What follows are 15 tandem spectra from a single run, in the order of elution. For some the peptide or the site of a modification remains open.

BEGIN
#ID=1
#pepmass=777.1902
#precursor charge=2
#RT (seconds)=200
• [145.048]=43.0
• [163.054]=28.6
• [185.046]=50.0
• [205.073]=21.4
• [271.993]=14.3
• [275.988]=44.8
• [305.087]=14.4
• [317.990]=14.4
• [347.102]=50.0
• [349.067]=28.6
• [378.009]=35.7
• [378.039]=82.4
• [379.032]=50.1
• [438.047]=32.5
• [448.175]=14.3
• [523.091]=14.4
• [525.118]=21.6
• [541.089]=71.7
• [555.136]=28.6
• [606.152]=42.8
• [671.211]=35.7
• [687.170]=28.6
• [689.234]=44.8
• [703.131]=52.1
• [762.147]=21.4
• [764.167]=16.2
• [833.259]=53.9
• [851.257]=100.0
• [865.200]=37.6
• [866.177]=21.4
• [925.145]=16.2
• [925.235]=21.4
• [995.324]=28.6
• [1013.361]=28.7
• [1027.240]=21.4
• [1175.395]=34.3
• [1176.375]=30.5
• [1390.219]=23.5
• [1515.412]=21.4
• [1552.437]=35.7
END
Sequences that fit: none found

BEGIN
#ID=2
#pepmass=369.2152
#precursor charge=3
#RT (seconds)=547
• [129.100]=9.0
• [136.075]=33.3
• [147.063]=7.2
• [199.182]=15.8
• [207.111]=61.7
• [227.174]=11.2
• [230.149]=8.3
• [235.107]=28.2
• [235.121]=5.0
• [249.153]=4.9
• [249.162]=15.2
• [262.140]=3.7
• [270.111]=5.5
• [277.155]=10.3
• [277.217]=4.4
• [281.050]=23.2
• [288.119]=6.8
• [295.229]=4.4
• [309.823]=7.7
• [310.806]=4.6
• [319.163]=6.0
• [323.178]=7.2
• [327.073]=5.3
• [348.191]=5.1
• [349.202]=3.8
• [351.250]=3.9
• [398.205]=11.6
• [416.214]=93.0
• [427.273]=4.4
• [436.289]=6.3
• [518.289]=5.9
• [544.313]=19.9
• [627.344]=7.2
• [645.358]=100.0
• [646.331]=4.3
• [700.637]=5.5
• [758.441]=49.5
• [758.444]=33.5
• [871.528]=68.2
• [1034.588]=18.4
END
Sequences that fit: {"AYILTKPGDK": "80%", "AYIITKPGDK": "15%"}
Fragment ions, assuming the first: y6 = 645.36, y4 = 416.21, y8 = 871.53, a2 = 207.11, y7 = 758.44, imm. Y = 136.08, b2 = 235.11, y5 = 544.31, y9 = 1034.59, IL-CO internal = 199.18, YI-CO internal = 249.16, y4-H2O = 398.21, IL internal = 227.17, YI internal = 277.16, TK internal = 230.15, y6++ = 323.18, y6-H2O = 627.34, y3 = 319.16, b3 = 348.19, y2 = 262.14

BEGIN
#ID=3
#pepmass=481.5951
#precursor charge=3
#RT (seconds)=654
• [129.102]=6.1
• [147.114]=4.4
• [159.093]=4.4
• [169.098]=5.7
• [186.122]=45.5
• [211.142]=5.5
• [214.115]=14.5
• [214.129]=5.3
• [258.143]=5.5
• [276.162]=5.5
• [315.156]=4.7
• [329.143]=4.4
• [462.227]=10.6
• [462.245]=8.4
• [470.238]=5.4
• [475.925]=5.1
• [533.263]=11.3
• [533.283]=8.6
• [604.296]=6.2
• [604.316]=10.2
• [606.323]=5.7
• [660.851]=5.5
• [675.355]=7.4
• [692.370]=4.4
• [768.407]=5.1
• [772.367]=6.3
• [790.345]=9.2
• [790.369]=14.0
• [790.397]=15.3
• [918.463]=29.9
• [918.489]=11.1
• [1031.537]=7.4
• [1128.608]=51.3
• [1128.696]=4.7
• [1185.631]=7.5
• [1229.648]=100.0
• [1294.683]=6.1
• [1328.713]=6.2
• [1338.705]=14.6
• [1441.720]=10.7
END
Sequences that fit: {"NVTPIKDAAAWEK": "99%"}
Mass error: +4.8 ppm; Share of listed intensity explained: 72%; Backbone bonds with an ion: 11 of 12; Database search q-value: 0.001
Fragment ions: y11 = 1229.65, y10 = 1128.61, a2 = 186.12, y8 = 918.46, b2 = 214.12, y7 = 790.37, y4 = 533.26, y3 = 462.23, y5 = 604.32, y6 = 675.36, y9 = 1031.54, y7-H2O = 772.37, y12 = 1328.71, y1-H2O = 129.10, y11-H2O++ = 606.32, PI internal = 211.14, y2-H2O = 258.14, prec-NH3+++ = 475.93, b7 = 768.41, DAAA internal = 329.14, y1 = 147.11, imm. W = 159.09

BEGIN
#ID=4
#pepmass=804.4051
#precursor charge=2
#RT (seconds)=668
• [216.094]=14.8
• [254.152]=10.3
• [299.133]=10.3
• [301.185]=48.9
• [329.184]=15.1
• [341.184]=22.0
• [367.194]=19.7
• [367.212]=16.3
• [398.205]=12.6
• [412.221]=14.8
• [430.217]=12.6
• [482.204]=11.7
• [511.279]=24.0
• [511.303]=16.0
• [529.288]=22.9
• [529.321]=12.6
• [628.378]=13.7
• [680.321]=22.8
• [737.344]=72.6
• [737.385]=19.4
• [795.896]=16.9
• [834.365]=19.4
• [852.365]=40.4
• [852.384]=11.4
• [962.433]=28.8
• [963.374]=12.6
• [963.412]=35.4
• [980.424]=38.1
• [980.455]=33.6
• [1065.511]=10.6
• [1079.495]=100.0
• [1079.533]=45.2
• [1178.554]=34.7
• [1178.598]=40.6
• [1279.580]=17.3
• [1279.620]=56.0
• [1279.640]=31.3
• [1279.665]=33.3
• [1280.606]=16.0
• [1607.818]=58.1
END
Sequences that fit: {"ASGITVVQDGPTDYGK": "99%"}
Mass error: +7.3 ppm; Share of listed intensity explained: 60%; Backbone bonds with an ion: 9 of 15; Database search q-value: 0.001
Fragment ions: y10 = 1079.50, y7 = 737.34, y12 = 1279.62, a4 = 301.19, y8 = 852.37, y9 = 980.42, y9-NH3 = 963.41, y11 = 1178.55, y9-H2O = 962.43, b6-H2O = 511.28, b6 = 529.29, y6 = 680.32, y3 = 367.19, y8-H2O = 834.37, prec-NH3++ = 795.90, b4 = 329.18, b3 = 216.09, b5-H2O = 412.22, b7 = 628.38, y9-NH3++ = 482.20

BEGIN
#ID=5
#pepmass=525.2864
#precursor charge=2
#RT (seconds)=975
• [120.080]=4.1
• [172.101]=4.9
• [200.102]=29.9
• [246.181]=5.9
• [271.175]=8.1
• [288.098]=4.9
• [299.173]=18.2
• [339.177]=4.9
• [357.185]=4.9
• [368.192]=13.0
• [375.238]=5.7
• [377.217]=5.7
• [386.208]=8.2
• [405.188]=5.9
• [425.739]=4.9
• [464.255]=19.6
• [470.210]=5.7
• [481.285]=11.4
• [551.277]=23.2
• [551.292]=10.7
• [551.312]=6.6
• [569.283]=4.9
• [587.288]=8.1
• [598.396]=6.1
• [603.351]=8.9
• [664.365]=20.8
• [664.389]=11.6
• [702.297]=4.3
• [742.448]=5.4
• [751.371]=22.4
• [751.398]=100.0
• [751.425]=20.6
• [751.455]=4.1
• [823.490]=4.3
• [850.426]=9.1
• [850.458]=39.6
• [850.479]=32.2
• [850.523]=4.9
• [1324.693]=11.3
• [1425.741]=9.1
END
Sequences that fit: unassigned

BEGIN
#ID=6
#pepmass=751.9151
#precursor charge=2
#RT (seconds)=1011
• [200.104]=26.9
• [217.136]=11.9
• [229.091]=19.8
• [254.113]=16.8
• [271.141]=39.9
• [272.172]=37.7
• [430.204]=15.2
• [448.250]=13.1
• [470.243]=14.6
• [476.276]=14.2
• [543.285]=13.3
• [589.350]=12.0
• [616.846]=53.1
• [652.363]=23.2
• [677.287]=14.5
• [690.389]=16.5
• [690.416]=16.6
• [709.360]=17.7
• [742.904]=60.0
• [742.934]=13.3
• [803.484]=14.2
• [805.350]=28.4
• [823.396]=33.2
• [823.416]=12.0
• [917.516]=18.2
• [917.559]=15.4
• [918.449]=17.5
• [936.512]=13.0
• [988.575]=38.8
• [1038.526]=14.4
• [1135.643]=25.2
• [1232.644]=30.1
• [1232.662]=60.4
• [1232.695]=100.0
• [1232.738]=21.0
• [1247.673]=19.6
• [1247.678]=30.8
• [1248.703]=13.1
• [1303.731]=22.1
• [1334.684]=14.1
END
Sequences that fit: {"QAAPFANITLESLK": "99%"}
Mass error: +1.1 ppm; Share of listed intensity explained: 49%; Backbone bonds with an ion: 9 of 13; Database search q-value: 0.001
Fragment ions: y11 = 1232.70, prec-H2O++ = 742.90, y11++ = 616.85, b3 = 271.14, y9 = 988.58, b2 = 200.10, y10 = 1135.64, y12++ = 652.36, y12 = 1303.73, y8 = 917.52, b3-NH3 = 254.11, y6 = 690.42, y7 = 803.48, y4 = 476.28, y5 = 589.35

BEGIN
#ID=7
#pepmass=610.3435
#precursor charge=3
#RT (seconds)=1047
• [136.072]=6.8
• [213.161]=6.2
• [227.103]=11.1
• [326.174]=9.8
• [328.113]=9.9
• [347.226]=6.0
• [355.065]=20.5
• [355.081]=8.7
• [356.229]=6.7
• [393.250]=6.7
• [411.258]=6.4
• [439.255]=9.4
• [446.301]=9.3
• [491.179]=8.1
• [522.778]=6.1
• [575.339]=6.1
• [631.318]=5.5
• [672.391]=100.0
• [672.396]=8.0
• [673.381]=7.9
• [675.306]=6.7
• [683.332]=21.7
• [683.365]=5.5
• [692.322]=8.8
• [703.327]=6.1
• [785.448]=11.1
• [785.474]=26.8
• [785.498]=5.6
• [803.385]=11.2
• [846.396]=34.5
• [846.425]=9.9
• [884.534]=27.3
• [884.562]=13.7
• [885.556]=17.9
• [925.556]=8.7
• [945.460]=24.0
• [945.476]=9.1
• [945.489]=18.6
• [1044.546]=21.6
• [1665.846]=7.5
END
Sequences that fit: no peptide assigned

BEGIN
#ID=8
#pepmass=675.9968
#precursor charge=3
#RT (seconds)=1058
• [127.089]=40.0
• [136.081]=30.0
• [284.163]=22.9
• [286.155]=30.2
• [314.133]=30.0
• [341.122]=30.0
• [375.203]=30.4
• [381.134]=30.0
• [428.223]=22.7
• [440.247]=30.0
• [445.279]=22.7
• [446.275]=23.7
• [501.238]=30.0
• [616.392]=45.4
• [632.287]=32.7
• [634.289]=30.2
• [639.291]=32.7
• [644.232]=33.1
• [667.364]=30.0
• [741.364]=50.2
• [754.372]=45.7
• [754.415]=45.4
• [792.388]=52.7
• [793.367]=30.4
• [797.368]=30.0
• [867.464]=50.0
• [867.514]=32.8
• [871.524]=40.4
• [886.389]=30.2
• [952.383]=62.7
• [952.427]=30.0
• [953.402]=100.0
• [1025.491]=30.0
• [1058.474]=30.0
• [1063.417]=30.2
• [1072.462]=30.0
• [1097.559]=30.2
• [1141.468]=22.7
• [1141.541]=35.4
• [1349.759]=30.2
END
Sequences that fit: no confident match

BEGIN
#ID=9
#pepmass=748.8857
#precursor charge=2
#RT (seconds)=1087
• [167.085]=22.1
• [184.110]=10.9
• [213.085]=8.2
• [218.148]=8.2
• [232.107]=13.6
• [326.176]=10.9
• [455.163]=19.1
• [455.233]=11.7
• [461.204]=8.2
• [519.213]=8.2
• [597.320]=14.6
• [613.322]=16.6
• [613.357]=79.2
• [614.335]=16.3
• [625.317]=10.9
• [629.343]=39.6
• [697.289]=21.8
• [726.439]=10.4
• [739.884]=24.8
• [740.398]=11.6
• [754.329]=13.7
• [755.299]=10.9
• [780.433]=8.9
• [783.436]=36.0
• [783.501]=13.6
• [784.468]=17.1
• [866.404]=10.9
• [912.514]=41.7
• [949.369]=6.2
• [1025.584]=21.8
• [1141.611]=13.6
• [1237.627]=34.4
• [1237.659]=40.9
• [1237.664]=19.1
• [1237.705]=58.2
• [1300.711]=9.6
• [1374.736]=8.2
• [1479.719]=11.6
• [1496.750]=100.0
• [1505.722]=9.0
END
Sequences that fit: {"QMPDLEGLPPMLR": "90%"}
Mass error: +2.8 ppm; Share of listed intensity explained: 35%; Backbone bonds with an ion: 5 of 12; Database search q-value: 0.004
Fragment ions: y5 = 613.36, y8 = 912.51, y11 = 1237.66, prec-H2O++ = 739.88, b6-NH3 = 697.29, y9 = 1025.58, b4-NH3 = 455.16, a2 = 232.11, PDL internal = 326.18, b8-H2O = 866.40, y6 = 726.44

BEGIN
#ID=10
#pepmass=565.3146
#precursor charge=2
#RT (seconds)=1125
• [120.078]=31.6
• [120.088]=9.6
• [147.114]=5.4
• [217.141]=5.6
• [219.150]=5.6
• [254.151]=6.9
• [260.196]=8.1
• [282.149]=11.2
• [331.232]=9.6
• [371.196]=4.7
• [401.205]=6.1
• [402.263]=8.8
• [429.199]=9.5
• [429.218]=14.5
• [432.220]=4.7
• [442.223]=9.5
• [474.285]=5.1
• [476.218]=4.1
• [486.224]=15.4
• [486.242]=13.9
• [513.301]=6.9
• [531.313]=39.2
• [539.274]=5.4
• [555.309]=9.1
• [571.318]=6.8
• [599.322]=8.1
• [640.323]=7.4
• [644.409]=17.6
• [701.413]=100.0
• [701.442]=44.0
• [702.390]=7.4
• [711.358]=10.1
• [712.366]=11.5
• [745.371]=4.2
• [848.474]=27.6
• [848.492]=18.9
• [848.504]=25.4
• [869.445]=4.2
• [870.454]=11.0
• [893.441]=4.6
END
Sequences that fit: {"(-17.03)-QAVFGIEAALK": "99%"}
Mass error: -2.9 ppm; Share of listed intensity explained: 57%; Backbone bonds with an ion: 9 of 10; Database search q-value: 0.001
Fragment ions: y7 = 701.41, y5 = 531.31, imm. F = 120.08, y8 = 848.49, y6 = 644.41, b4 = 429.22, b5 = 486.24, b3 = 282.15, b9 = 870.45, y3 = 331.23, y4 = 402.26, y2 = 260.20, b6 = 599.32, a3 = 254.15, y5-H2O = 513.30, y1 = 147.11, y9++ = 474.29, GIEA internal = 371.20

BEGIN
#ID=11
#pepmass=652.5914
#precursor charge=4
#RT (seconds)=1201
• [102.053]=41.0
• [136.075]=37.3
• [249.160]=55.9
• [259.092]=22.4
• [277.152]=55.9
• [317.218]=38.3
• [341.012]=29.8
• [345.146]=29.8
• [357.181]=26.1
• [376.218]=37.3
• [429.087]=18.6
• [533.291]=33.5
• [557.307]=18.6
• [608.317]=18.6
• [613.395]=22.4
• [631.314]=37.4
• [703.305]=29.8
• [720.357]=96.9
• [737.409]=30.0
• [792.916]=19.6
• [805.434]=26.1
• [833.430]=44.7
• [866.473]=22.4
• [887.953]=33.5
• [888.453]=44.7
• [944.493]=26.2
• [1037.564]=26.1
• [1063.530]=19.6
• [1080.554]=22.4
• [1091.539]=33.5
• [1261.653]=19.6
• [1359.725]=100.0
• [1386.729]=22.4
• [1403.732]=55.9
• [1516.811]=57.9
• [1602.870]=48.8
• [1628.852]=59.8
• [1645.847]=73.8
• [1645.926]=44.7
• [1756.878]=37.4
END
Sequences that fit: unassigned

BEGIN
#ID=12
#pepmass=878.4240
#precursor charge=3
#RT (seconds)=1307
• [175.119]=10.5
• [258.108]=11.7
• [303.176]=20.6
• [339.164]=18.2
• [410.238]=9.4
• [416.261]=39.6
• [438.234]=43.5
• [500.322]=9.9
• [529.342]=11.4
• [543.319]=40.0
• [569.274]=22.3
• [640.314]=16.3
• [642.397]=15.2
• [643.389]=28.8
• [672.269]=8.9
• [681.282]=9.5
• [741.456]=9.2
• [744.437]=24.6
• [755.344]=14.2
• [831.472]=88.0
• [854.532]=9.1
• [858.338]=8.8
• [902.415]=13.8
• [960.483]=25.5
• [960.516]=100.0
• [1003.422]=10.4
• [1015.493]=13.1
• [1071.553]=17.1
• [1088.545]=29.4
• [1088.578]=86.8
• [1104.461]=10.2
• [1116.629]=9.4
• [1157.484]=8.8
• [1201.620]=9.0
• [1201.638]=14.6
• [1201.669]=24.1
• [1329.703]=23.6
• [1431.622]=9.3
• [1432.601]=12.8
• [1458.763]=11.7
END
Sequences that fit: {"DGTAMQWQGEGAEALGLSGEVDQKR": "60%", "NANDGMSLAQTAEGALQESTNILQR isolated at M+1": "20%", "something unlisted": "20%"}
Fragment ions, assuming the first: y10 = 1088.58, y11 = 1201.67, y10-NH3 = 1071.55, y19++ = 1015.49, b14 = 1432.60, y1 = 175.12, b10 = 1104.46

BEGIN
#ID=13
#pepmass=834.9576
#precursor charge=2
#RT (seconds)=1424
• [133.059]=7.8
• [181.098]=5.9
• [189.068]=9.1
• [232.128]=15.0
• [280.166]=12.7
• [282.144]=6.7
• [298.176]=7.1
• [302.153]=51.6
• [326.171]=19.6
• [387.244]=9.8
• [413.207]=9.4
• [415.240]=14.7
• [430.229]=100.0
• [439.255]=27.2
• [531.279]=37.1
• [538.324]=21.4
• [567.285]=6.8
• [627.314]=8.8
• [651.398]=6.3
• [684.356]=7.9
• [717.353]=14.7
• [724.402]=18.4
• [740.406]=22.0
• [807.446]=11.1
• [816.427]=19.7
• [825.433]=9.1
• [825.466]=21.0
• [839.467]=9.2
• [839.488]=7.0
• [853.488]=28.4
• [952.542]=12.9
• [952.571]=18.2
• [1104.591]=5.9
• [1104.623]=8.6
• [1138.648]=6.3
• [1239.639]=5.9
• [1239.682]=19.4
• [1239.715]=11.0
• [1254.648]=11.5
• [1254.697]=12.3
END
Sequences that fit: not identified

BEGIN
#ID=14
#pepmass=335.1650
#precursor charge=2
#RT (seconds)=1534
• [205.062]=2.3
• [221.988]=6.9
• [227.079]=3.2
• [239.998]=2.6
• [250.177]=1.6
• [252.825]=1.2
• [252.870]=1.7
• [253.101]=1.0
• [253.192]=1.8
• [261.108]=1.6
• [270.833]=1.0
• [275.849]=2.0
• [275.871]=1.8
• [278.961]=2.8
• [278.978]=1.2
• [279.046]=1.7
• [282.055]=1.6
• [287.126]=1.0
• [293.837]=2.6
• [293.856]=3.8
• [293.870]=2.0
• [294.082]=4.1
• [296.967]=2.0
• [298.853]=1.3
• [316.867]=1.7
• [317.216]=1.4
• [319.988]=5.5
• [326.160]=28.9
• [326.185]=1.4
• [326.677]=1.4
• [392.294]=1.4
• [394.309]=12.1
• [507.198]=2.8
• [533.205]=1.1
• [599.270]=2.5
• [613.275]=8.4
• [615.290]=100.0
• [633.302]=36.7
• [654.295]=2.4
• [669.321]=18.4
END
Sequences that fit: none found

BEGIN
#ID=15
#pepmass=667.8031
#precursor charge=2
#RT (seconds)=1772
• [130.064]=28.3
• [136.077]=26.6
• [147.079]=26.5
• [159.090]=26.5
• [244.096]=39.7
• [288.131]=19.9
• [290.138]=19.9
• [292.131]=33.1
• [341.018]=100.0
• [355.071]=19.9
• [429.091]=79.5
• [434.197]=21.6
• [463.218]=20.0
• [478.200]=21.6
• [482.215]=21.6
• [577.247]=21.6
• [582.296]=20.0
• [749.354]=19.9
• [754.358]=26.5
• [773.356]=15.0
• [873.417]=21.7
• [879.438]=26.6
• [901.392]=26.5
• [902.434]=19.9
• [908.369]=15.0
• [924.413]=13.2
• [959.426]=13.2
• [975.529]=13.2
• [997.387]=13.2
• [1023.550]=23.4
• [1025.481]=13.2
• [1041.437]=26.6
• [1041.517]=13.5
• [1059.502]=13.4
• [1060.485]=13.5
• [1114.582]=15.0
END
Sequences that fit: {"YQADYLFWTAG": "90%"}
Mass error: -4.7 ppm; Share of listed intensity explained: 27%; Backbone bonds with an ion: 4 of 10; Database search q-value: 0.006
Fragment ions: b2 = 292.13, imm. Y = 136.08, y2 = 147.08, imm. W = 159.09, b7 = 901.39, a7 = 873.42, y4 = 434.20, b4 = 478.20, ADYL internal = 463.22, y9-H2O = 1025.48

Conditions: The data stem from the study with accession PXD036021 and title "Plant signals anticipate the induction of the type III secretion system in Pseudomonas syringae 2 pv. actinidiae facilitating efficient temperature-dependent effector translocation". Sample from Pseudomonas syringae. Sample conditions: material: culture supernatant (secretome); medium: hrp-inducing minimal medium (HIM). Enzyme: trypsin. What were the spectra measured on? TripleTOF 5600.